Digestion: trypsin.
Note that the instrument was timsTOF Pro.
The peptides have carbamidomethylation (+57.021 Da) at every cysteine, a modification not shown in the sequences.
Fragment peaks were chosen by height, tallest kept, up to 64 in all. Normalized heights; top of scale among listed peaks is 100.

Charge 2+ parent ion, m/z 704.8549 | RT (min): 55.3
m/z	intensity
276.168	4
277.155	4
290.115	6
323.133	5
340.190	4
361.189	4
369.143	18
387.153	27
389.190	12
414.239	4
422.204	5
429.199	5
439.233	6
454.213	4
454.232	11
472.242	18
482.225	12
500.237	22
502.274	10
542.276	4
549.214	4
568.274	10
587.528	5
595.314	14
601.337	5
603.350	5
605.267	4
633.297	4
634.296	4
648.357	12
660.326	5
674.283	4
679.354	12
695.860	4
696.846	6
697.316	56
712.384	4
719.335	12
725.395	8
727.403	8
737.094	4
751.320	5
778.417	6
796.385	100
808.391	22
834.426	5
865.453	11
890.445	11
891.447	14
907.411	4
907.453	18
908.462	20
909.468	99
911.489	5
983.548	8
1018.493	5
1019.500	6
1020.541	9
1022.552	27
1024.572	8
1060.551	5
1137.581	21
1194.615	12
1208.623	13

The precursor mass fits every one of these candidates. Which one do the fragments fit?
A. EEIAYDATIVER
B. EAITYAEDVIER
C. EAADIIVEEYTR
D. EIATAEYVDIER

Answer: C

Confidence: almost certain, 99%
Peak identities: 276.168 = y2; 439.233 = y3; 568.274 = y4; 697.316 = y5; 796.385 = y6; 909.468 = y7; 1022.552 = y8; 1137.581 = y9; 1208.623 = y10; 387.153 = b4; 500.237 = b5; 712.384 = b7; 422.204 = y3-NH3; 369.143 = b4-H2O; 482.225 = b5-H2O; 595.314 = b6-H2O; 472.242 = a5